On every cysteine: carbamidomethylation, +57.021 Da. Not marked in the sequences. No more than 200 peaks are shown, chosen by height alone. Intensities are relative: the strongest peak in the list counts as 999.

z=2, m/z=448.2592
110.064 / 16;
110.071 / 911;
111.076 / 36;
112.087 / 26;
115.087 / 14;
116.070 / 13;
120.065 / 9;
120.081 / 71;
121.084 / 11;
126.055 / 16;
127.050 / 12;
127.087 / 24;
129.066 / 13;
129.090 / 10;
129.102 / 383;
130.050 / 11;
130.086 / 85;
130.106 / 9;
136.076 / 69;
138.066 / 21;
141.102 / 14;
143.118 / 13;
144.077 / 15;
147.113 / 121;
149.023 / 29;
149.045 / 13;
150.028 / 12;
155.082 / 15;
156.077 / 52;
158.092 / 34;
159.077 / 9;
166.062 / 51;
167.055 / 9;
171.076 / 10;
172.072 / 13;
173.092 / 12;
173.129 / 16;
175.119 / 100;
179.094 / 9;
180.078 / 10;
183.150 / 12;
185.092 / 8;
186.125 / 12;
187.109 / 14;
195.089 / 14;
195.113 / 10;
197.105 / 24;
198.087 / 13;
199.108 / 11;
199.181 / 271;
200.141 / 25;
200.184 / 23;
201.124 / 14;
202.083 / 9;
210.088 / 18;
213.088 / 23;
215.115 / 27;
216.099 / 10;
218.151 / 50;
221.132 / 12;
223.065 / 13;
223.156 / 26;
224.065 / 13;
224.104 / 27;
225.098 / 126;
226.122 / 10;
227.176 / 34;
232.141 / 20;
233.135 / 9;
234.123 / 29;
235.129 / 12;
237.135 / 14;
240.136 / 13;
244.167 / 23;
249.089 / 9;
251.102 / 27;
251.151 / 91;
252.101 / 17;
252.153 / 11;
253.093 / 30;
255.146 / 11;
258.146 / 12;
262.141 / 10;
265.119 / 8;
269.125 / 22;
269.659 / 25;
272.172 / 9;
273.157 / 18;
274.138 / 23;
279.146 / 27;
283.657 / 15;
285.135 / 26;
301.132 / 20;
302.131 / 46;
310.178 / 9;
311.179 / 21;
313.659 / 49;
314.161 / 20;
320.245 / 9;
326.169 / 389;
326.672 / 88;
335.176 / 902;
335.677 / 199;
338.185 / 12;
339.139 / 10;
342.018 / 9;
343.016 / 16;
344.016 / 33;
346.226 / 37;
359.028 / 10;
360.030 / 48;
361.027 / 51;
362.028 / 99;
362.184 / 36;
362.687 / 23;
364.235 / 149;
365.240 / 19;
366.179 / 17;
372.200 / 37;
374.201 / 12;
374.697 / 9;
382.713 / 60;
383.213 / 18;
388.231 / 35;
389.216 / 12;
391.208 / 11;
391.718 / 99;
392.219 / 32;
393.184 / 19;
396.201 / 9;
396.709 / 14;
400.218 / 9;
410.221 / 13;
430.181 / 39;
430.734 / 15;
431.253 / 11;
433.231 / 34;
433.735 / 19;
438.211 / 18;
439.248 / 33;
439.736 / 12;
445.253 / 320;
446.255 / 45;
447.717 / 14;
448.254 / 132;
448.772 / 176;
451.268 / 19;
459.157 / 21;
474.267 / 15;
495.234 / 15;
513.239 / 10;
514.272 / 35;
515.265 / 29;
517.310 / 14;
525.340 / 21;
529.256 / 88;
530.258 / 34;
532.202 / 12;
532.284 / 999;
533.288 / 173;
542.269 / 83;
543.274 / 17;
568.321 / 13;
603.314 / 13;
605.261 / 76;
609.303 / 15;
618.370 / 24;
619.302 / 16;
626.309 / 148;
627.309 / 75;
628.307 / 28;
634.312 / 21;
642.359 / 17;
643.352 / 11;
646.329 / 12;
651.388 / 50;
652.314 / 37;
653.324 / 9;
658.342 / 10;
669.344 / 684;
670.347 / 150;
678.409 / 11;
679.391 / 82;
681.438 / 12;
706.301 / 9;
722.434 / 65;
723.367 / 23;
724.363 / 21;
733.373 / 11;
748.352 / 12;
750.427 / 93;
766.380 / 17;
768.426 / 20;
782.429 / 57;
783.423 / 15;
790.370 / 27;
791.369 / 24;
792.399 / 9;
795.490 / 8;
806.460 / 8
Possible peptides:
#1 IIHSGGVGR, probability 99%
Modifications: none; Theoretical neutral mass: 894.5035 Da; Precursor mass error: +0.3 ppm; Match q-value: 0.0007; Source protein: Dimethylglycine dehydrogenase, mitochondrial (dmgdh, A0AC58IBU5); Organism: Danio rerio; Precursor neutral mass: 894.504 Da; Cleavage: one end was not made by the enzyme; Residues the ladder does not order: G6-V7
Fragment annotation: y1 = 175.119; y2 = 232.141; y4 = 388.231; y5 = 445.253; y6 = 532.284; y7 = 669.344; y7++ = 335.176; y8 = 782.429; y8++ = 391.718; b2 = 227.176; b3 = 364.235; b4 = 451.268; y1-NH3 = 158.092; y2-NH3 = 215.115; y6-H2O = 514.272; y7-NH3 = 652.314; y7-H2O++ = 326.169; y8-H2O++ = 382.713; b3-H2O = 346.226; a2 = 199.181; internal HS-CO = 197.105; internal SGG = 202.083; internal IH-CO = 223.156; internal HS = 225.098; internal IH = 251.151; internal IHS = 338.185; H immonium = 110.071; R-NH3 immonium = 112.087; H immonium isotope = 111.076; a2 isotope = 200.184; internal IH isotope = 252.153; y7-H2O++ isotope = 326.672; y7++ isotope = 335.677; b3 isotope = 365.240; y8-H2O++ isotope = 383.213; y8++ isotope = 392.219; y5 isotope = 446.255; y6 isotope = 533.288; y7 isotope = 670.347

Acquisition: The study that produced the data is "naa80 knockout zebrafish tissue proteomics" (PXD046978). Taxon: Danio rerio. Conditions of this sample: material: gut; genotype: wild type. Proteolytic enzyme: trypsin. Instrument used: Orbitrap Exploris 480. Fragmentation used: HCD.